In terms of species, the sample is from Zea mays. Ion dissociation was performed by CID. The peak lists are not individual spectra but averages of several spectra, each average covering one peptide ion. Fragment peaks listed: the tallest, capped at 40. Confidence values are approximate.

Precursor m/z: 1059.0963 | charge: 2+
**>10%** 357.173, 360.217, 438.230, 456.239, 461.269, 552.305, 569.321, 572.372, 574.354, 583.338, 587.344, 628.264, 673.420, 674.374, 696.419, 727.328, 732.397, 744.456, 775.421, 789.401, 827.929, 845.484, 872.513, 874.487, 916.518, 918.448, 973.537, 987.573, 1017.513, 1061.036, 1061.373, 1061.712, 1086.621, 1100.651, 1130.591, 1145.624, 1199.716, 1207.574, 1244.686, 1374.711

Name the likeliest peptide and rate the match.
{"ELNVLGYEVILVTSGAVGVGK": "98%"}

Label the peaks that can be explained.
360.217 y4 | 587.344 y7 +GAV | 674.374 y8 +S | 775.421 y9 +T | 874.487 y10 +V | 987.573 y11 +L | 1100.651 y12 +I | 1199.716 y13 +V | 357.173 b3 +ELN | 456.239 b4 +V | 569.321 b5 +L | 789.401 b7 +GY | 918.448 b8 +E | 1017.513 b9 +V | 1130.591 b10 +I | 438.230 b4-H2O